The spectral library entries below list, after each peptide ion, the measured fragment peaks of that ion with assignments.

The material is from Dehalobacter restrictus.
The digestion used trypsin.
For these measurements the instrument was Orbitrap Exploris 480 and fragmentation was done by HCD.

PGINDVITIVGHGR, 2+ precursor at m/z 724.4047
310.176  100
415.198  82
439.219  80
421.208  78
286.155  56
258.161  55
129.102  41
852.505  35 y8
147.113  32
739.421  29 y7
668.332  27
538.287  26
1238.606  22
155.081  20 b2
110.071  20 H immonium
136.076  19
1180.644  19 y11
159.092  18
175.119  15 y1
132.077  15
497.235  15 b5
707.343  14
951.574  14 y9
120.081  13
1066.601  13 y10
398.171  13
426.221  12 y4
550.263  11
130.086  11
578.259  11
292.166  10
241.134  10
525.291  9 y5
1173.614  9
570.336  8
185.165  8
864.412  8
638.373  7 y6
228.135  7
183.149  7
382.209  7 b4
275.081  7
451.230  7
229.119  6
265.119  6
197.129  6
706.356  6
977.495  6
130.065  6
268.166  6 b3
201.123  6
169.133  6
480.207  6 b5-NH3
1012.514  6
269.128  5
1350.750  5 y13
392.182  5
211.144  5
1005.523  5
213.160  5
689.326  5
293.113  5
793.368  5
232.141  4 y2
Confidence: 0.99

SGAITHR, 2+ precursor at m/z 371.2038
175.119  100 y1
129.055  47
112.087  42 R-NH3 immonium
285.010  38
110.071  33 H immonium
120.081  32
158.092  29 y1-NH3
111.044  28
630.357  27
355.070  27
116.071  26
129.102  25
413.226  20 y3
147.113  19
130.086  18
115.086  18
136.076  16
273.120  16
312.119  12
343.172  11
147.065  11
197.056  11
428.298  10
214.082  10
255.109  9
145.061  9 b2
526.309  9 y4
354.139  9
294.108  8
113.071  8
235.108  8
240.099  7
130.065  7
216.098  7 b3
543.325  7
248.103  7
130.097  6
254.869  6
416.298  6
329.145  6
597.346  6 y5
209.103  6
286.010  6
336.129  6
159.100  6
196.072  5
213.087  5
531.325  5
140.082  5
267.000  5
169.061  5
293.125  5
157.133  5
212.103  5
300.131  5
197.128  5
114.102  4
353.217  4
268.093  4
129.066  4
282.155  4
195.076  4
353.156  4
117.066  4 a2
Confidence: 0.85

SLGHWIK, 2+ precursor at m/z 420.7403
173.128  100 a2
640.356  43 y5
381.167  37 internal-GHW
129.102  27 y1-H2O
147.113  24 y1
120.081  22
195.088  21 internal-GH
130.086  17 y1-NH3
446.276  17 y3
110.071  16 H immonium
494.251  13 internal-LGHW
549.315  13
186.124  12
201.124  11 b2
175.119  9
377.224  8 y6++
320.682  7 y5++
581.284  6 b5
272.176  6 internal-WI-CO
553.288  6 a5
233.165  6
395.203  5 b4
141.102  5
260.198  5 y2
292.172  4 y4++
200.139  4
466.256  4
324.145  4 internal-HW
556.287  4
367.210  4 a4
136.076  4
583.337  4 y4
605.320  3
127.087  3
361.186  3
308.172  3 internal-LGH
159.092  3 W immonium
197.129  3
201.088  3
167.093  3 internal-GH-CO
173.092  3
355.210  3
300.171  3 internal-WI
694.370  3 b6
214.119  3
333.691  3
128.107  3
143.118  2
275.171  2
169.097  2
204.135  2
215.139  2
577.308  2
452.261  2
209.103  2
178.061  2
753.441  2 y6
155.081  2
130.065  2
218.150  2
531.301  2
251.150  2
563.273  2 b5-H2O
486.289  2
Confidence: 0.99

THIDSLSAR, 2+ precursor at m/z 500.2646
761.414  100 y7
239.114  80 b2
648.331  66 y6
110.071  56 H immonium
533.304  39 y5
195.088  28
449.740  28 y8++
175.119  22 y1
167.093  19
222.088  17
129.102  17
166.061  13
352.198  12 b3
211.119  12 a2
223.156  11 internal-HI-CO
147.113  10
136.076  9
688.374  9
130.086  8
550.232  8
653.371  7
681.368  7
738.400  7
221.104  6 b2-H2O
395.720  6
399.151  6
587.327  5
251.150  5 internal-HI
120.081  5
112.087  5 R-NH3 immonium
661.263  5
283.112  5
158.092  4 y1-NH3
668.410  4
861.412  4
233.132  4
204.077  4
610.331  4
679.273  4
316.164  4 y3-NH3
699.314  4
201.124  4 internal-SL
743.408  4 y7-H2O
204.134  4
771.397  4
122.071  4
446.273  3 y4
186.124  3
408.669  3
169.133  3
532.272  3
624.357  3
150.066  3
138.066  3
246.157  3 y2
333.189  3 y3
115.086  3
723.344  3
271.177  3
178.061  3
491.262  3 precursor-H2O++
862.433  3
193.109  3
267.110  3
Confidence: 0.99